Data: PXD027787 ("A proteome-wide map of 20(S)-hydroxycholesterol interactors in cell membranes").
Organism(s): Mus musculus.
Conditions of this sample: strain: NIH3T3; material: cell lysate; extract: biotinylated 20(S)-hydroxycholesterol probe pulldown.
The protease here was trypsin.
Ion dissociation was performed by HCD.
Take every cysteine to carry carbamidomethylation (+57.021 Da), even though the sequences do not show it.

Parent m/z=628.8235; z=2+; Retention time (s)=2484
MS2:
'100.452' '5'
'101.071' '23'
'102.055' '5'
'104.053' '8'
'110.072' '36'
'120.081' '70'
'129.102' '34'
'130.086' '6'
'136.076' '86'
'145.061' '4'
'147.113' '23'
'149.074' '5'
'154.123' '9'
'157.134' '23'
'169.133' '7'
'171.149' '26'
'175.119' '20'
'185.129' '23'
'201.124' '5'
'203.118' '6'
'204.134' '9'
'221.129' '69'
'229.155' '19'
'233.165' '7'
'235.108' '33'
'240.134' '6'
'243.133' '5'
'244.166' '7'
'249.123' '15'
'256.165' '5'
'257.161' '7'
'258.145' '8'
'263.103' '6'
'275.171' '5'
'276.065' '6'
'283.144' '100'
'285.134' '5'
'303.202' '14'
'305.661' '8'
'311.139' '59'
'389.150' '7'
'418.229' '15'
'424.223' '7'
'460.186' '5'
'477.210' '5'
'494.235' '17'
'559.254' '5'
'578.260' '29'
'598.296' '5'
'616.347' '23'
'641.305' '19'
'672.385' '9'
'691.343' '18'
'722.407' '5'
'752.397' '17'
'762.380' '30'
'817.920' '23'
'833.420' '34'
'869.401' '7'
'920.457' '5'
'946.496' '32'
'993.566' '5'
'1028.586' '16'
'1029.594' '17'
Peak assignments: 147.11 y(1) +K; 204.13 y(2) +G; 303.20 y(3) +V; 418.23 y(4) +D; 578.26 y(5) +C; 691.34 y(6) +L; 762.38 y(7) +A; 833.42 y(8) +A; 946.50 y(9) +L; 311.14 b(2) +YF; 424.22 b(3) +L; 129.10 y(1)-H2O; 130.09 y(1)-NH3; 283.14 a(2); 157.13 internal LA-CO; 185.13 internal LA; 256.17 internal LAA; 276.07 internal CD; 389.15 internal LCD; 460.19 internal ALCD; 120.08 immonium F; 136.08 immonium Y
Leading candidate: YFLAALCDVGK
Match probability: 0.99
Formula: C58H89N13O16S | Calculated mass: 1255.6271 Da | Explained intensity: 54% | Backbone bonds with an ion: 9 of 10 | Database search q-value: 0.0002 | Source protein: Tripartite motif-containing protein 59 (Trim59, Q922Y2) | Residues: 202-212